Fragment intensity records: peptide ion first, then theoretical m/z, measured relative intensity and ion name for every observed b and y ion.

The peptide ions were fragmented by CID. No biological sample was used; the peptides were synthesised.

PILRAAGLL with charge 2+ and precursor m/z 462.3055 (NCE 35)
(132.1019 50) y1, (211.1441 230) b2, (245.1860 90) y2, (276.1868 60) b5++, (302.2074 70) y3,
(311.7054 120) b6++, (324.2282 50) b3, (340.2161 250) b7++, (357.2371 10) y7++, (373.2445 50) y4,
(396.7581 999) b8++, (413.7791 30) y8++, (444.2816 310) y5, (480.3293 150) b4, (551.3664 100) b5,
(600.3828 140) y6, (622.4035 320) b6, (679.4250 370) b7, (713.4669 859) y7, (792.5090 749) b8,
(826.5509 90) y8

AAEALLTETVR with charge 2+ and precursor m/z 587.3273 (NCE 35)
(175.1190 30) y1, (272.1241 80) b3, (274.1874 150) y2, (343.1612 160) b4, (359.7083 10) y6++,
(375.2350 260) y3, (456.2453 539) b5, (504.2776 500) y4, (516.2902 150) y9++, (551.8088 70) y10++,
(569.3293 909) b6, (605.3253 999) y5, (670.3770 340) b7, (718.4094 979) y6, (799.4196 120) b8,
(831.4935 380) y7, (900.4673 140) b9, (902.5306 150) y8, (999.5357 50) b10, (1031.5731 40) y9

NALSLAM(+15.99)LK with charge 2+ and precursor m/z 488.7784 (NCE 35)
(186.0873 170) b2, (239.6383 10) y4++, (260.1969 30) y2, (299.1714 470) b3, (386.2034 140) b4,
(396.2384 50) y7++, (407.2323 90) y3, (431.7570 20) y8++, (478.2694 230) y4, (499.2875 30) b5,
(570.3246 40) b6, (591.3535 210) y5, (678.3855 999) y6, (717.3600 30) b7, (791.4695 639) y7,
(830.4440 30) b8

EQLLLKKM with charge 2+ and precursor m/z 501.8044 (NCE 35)
(150.0583 74) y1, (258.1085 111) b2, (278.1533 148) y2, (371.1925 111) b3, (373.2538 111) y6++,
(406.2483 185) y3, (427.2789 444) b7++, (437.2831 185) y7++, (484.2766 999) b4, (519.3323 148) y4,
(597.3607 74) b5, (632.4164 148) y5, (725.4556 74) b6, (745.5004 185) y6, (853.5505 148) b7

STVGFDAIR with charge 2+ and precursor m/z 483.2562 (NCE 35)
(175.1190 40) y1, (189.0870 150) b2, (288.1554 100) b3, (345.1768 90) b4, (359.2401 80) y3,
(389.2163 779) y7++, (439.7402 40) y8++, (474.2671 799) y4, (492.2453 60) b5, (607.2722 30) b6,
(621.3355 290) y5, (678.3569 999) y6, (777.4254 699) y7, (791.3934 40) b8

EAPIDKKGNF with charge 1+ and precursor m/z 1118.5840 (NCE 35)
(411.2238 20) b4, (465.2456 350) y4, (526.2507 30) b5, (593.3406 769) y5, (654.3457 30) b6,
(708.3675 300) y6, (782.4407 440) b7, (821.4516 160) y7, (839.4622 140) b8, (918.5043 999) y8,
(953.5051 400) b9, (989.5414 250) y9